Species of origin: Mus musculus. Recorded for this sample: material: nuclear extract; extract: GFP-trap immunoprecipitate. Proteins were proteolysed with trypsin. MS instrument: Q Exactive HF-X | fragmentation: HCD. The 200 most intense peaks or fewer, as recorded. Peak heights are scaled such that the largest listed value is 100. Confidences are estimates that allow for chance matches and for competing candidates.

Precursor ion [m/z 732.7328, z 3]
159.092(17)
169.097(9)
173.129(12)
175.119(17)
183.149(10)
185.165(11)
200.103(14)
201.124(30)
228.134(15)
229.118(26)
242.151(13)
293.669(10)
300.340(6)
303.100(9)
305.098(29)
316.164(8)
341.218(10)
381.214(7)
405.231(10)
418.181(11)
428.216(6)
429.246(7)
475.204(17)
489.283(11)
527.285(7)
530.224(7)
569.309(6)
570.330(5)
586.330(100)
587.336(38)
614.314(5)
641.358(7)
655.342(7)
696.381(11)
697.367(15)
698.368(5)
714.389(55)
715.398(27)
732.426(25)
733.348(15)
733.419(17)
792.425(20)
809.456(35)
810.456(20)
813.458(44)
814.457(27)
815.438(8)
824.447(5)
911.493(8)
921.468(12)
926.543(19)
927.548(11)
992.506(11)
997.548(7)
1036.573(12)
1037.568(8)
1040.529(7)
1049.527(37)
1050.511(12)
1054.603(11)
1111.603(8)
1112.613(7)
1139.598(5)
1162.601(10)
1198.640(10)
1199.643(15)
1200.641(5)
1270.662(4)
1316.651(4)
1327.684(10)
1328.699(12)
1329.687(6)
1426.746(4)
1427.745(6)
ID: AAVSAGIIGWAYGGIPAFIYAK
Chance of being right: 90%
Matched intensity: 23%; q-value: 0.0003; Protein match: Complex I assembly factor TIMMDC1, mitochondrial (Timmdc1, Q8BUY5); Residues: 80-101; Measured neutral mass: 2195.177 Da; Stretches of unproven order: A1-V3, S4-I7, I8-W10, G13-I15, P16-A17, F18-I19, Y20-K22
Labelled peaks: y(7) at 809.456, y(2)-NH3 at 201.124, y(7) 13C at 810.456, y(7)-NH3 at 792.425, imm W at 159.092, y(11) at 1199.643, int(GGI) at 228.134, b(3) at 242.151, y(10) at 1036.573, int(GIIG) at 341.218, y(7)^2 at 405.231, y(10) 13C at 1037.568, int(PAF) at 316.164, y(3) at 381.214, b(11) at 997.548, int(IPAF) at 429.246, y(5) at 641.358, y(11) 13C at 1200.641, b(7) at 570.330, y(12) at 1270.662